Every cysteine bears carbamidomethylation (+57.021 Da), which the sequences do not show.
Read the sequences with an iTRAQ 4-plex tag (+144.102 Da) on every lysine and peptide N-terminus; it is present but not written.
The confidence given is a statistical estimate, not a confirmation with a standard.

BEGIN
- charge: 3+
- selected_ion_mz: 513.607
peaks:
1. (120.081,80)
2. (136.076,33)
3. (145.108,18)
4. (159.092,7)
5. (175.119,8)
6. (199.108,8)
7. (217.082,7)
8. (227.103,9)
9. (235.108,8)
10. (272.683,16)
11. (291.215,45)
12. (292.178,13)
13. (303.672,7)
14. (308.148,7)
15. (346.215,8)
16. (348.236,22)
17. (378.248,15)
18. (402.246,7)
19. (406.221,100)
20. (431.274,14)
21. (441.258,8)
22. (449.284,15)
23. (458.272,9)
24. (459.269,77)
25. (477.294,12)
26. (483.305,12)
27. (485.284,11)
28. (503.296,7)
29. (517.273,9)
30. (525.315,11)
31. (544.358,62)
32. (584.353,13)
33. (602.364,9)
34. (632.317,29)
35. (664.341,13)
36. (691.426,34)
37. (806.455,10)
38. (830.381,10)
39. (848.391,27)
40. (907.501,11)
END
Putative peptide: FNPETDFLT(-18.01)GK (moderate)
Measured neutral mass: 1537.799 Da
Assignments: imm(F) 120.081, tag ion 145.108, internal PE-CO 199.108, internal TD 217.082, internal PE 227.103, y4^2 272.683, y1 291.215, b1 292.178, y5^2 346.215, y2 348.236, b2 406.221, y3 431.274, y4 544.358, b4 632.317, y5 691.426, y6 806.455, b6-H2O 830.381, b6 848.391, y7 907.501

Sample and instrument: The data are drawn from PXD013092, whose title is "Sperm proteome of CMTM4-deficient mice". Taxonomy: Mus musculus. Sample details: material: sperm; itraq mix: Cmtm4 knockout and wild type. Digest: trypsin. Note that the instrument was Q Exactive.